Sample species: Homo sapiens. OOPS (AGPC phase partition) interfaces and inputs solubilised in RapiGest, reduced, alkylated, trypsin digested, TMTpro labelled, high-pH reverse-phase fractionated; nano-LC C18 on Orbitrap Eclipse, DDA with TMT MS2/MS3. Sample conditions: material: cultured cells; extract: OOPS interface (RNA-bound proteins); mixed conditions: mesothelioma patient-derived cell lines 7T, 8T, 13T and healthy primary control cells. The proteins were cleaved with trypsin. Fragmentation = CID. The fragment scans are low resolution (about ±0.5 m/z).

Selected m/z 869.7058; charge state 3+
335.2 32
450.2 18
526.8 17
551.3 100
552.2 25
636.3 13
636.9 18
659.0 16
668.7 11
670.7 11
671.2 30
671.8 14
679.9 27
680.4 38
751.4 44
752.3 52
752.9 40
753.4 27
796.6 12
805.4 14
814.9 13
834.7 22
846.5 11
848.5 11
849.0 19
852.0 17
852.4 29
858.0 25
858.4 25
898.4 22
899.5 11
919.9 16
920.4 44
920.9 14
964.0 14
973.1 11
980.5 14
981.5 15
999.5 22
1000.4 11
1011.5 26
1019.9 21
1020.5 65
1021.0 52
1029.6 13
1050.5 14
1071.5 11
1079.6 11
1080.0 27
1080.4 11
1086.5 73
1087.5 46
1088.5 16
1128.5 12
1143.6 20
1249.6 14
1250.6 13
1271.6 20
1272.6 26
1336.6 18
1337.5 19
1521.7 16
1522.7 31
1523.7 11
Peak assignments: 551.3 [y4] | 1086.5 [y9] | 752.3 [b10-H2O++] | 1087.5 [y9 isotope] | 751.4 [y6] | 335.2 [y2] | 679.9 [b9++] | 552.2 [y4 isotope] | 898.4 [y7] | 999.5 [y8] | 1143.6 [b7] | 1271.6 [b8] | 1337.5 [y11 isotope] | 1336.6 [y11] | 450.2 [y3] | 919.9 [b13-H2O++] | 1521.7 [b10] | 981.5 [y8-H2O] | 1249.6 [y10] | 980.5 [b6] | 1250.6 [y10 isotope] | 668.7 [y11++] | 846.5 [b12-H2O++] | 1000.4 [y8 isotope] | 1079.6 [b16++] | 899.5 [y7 isotope]
Shortlist:
- [+304.2071]-N[+0.9840]GQTNC[+57.0215]YQSYSTM[+15.9949]SITDC[+57.0215]R (prob. 80%)
- [+304.2071]-NGQTN[+0.9840]C[+57.0215]YQSYSTM[+15.9949]SITDC[+57.0215]R (prob. 15%)
Positional isomers that this scan does not fully resolve.
Precursor neutral mass: 2606.096 Da